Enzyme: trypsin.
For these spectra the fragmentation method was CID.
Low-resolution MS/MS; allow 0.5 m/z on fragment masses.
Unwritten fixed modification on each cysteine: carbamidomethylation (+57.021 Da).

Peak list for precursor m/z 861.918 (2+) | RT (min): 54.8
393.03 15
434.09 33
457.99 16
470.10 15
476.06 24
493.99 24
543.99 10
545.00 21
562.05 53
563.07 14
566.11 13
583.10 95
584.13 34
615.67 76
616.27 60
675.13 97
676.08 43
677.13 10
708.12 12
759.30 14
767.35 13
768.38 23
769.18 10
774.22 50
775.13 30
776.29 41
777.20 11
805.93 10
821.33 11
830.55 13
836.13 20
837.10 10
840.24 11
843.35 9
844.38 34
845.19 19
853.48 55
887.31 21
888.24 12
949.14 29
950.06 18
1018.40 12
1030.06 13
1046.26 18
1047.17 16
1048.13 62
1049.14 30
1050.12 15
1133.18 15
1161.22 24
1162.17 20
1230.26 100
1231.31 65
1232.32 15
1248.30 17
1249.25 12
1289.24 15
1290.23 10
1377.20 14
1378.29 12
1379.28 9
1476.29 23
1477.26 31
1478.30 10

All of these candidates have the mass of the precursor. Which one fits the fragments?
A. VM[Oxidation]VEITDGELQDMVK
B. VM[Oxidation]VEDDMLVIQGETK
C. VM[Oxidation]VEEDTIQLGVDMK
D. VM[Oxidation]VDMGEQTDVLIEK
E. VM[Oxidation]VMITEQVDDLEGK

VM[Oxidation]VEDDMLVIQGETK, listed as B.

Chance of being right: 99%
Marked peaks:
434.09 → y4+
543.99 → y5-H2O+
545.00 → y5-NH3+
562.05 → y5+
563.07 → y5+ isotope
675.13 → y6+
676.08 → y6+ isotope
774.22 → y7+
775.13 → y7+ isotope
836.13 → b7+
837.10 → b7+ isotope
887.31 → y8+
888.24 → y8+ isotope
949.14 → b8+
950.06 → b8+ isotope
1018.40 → y9+
1048.13 → b9+
1049.14 → b9+ isotope
1133.18 → y10+
1161.22 → b10+
1162.17 → b10+ isotope
1248.30 → y11+
1249.25 → y11+ isotope
1289.24 → b11+
1290.23 → b11+ isotope
1377.20 → y12+
1378.29 → y12+ isotope
1476.29 → y13+